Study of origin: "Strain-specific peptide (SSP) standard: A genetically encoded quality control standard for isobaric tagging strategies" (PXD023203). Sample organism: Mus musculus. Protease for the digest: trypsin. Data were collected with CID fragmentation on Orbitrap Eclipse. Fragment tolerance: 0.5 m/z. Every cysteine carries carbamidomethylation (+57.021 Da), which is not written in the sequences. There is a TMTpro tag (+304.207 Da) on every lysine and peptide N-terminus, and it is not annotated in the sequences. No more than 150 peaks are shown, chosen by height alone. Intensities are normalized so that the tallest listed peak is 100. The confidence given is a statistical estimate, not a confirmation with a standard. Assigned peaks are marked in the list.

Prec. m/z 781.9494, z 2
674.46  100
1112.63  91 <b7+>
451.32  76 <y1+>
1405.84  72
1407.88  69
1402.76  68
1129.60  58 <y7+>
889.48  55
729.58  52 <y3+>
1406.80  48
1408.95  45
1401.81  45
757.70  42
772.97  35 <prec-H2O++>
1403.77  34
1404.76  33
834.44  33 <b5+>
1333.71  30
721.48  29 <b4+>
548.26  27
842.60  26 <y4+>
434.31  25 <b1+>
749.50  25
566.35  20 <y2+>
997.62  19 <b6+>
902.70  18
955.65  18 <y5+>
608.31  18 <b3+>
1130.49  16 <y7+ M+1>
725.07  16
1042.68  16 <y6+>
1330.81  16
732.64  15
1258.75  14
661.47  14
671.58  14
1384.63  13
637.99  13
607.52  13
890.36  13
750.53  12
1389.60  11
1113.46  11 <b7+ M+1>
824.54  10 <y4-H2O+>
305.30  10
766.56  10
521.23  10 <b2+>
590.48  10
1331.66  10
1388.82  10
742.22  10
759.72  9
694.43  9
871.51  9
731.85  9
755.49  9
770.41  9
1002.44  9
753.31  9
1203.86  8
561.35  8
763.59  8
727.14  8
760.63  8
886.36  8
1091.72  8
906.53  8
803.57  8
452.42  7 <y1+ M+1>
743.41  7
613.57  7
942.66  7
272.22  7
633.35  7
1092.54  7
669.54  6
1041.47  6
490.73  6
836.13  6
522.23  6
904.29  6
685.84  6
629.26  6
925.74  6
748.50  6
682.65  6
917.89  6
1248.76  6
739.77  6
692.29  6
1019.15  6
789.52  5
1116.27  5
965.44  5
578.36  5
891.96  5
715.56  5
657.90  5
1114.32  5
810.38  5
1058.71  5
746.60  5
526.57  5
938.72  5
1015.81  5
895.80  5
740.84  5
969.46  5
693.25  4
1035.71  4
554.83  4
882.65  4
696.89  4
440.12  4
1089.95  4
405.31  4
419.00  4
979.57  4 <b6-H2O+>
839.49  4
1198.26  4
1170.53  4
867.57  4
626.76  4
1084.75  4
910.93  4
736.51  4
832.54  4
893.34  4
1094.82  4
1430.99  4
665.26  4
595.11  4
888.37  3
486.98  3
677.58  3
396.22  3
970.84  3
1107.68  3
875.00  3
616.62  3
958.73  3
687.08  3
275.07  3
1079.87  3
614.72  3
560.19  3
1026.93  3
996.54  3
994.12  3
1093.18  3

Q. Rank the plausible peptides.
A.
- ESSLLYDK | almost certain, 99%

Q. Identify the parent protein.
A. Endoplasmic reticulum aminopeptidase 1 (Erap1, Q9EQH2), residues 318 to 325 (not unique: other genes encoding it, 1).

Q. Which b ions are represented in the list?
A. b1, b2, b3, b4, b5, b6 and b7.

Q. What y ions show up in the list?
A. y1, y2, y3, y4, y5, y6 and y7.

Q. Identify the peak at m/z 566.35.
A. The ion y2+ gives the peak at m/z 566.35; it corresponds to the last 2 residues (DK), charge 1+.